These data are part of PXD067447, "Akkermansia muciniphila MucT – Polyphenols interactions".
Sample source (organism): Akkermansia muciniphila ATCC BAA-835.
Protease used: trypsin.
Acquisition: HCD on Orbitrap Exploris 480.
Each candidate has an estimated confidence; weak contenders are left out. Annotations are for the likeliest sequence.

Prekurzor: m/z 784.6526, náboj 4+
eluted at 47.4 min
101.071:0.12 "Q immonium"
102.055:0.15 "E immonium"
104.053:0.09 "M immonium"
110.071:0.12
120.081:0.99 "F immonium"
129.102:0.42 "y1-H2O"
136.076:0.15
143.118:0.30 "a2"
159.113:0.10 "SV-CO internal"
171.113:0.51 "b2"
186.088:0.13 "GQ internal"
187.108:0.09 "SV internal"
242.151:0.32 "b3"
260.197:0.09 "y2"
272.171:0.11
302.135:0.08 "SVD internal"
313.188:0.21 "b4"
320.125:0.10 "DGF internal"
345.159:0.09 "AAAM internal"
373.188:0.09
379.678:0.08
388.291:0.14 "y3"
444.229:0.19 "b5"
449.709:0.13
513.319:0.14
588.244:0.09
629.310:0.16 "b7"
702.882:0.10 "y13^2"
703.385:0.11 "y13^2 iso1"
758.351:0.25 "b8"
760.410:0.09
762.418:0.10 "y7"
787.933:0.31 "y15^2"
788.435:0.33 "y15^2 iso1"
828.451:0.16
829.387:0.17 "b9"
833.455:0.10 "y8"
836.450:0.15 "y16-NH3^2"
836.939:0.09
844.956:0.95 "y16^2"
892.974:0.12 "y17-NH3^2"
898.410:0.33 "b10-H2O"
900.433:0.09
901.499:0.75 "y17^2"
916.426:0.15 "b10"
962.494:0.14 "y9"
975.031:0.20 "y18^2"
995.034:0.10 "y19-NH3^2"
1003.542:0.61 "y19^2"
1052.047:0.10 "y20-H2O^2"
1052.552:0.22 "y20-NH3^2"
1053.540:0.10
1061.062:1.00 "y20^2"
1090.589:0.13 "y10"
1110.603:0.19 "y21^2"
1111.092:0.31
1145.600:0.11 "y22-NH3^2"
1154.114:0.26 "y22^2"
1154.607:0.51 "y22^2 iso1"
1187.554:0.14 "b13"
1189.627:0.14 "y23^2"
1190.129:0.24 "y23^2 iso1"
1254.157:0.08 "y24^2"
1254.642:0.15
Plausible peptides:
#1 VAAAMGQEASVDGFLNGLNSLKEACGVDKLK - firm, 99%
PTMs: none
Formula: C134H223N37O45S2
Error: +2.3 ppm
Explained intensity: 87%
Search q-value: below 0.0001
From protein: Iron-containing alcohol dehydrogenase (Amuc_1911, B2UNK9)
Observed mass: 3134.581 Da
Stretches of unproven order: V1-A2, G6-Q7, G17-L18, N19-L21, C25-D28, L30-K31